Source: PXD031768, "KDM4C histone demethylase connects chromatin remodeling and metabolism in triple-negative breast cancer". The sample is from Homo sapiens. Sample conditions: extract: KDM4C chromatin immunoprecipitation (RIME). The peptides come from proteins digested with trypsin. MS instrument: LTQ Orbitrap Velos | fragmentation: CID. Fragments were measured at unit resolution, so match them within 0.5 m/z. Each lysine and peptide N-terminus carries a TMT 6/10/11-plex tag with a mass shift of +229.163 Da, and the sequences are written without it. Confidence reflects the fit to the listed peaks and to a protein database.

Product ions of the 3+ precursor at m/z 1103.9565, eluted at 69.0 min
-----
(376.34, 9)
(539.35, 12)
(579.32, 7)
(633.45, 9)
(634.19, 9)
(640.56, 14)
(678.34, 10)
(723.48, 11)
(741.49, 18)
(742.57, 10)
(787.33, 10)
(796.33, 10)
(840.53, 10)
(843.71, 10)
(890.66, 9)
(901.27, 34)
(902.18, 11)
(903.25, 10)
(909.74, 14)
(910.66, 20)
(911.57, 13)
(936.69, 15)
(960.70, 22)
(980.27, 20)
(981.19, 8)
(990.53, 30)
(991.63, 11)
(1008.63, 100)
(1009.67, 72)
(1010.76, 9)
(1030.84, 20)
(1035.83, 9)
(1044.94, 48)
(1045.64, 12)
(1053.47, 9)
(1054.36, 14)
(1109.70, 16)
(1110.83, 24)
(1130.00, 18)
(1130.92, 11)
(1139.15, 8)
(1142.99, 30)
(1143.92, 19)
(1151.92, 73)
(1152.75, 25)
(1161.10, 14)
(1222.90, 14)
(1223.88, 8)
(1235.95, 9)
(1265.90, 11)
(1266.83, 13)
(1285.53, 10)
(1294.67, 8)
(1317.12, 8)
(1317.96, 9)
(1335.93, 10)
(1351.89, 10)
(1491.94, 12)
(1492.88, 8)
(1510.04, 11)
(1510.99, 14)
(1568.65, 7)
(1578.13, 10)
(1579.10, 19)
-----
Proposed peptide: TFTVTEKPEVID[Dehydrated]ASELTPAVTTYK - weak; or TFTVTEKPE[Dehydrated]VIDASELTPAVTTYK - very weak; or TFTVTE[Dehydrated]KPEVIDASELTPAVTTYK - very weak
Too few site-determining ions to place the modification firmly.
Precursor neutral mass: 3308.848 Da
Fragment assignments (first sequence): y7 1008.63 | b17++ 1151.92 | y7 isotope 1009.67 | b15++ 1044.94 | b12++ 901.27 | b14++ 980.27 | y4 741.49 | y8 1109.70 | b13++ 936.69 | y9 1222.90 | y3 640.56 | y6 911.57 | b9 1491.94 | y2 539.35 | y12 1510.04 | y4-H2O 723.48 | b7 1265.90 | b4 678.34 | b20++ 1285.53 | y4 isotope 742.57 | y10 1351.89 | b21++ 1335.93 | y5 840.53 | b15-H2O++ 1035.83 | b19++ 1235.95 | b7++ 633.45 | y1 376.34 | y9 isotope 1223.88 | b9 isotope 1492.88 | y20++ 1317.12 | b3 579.32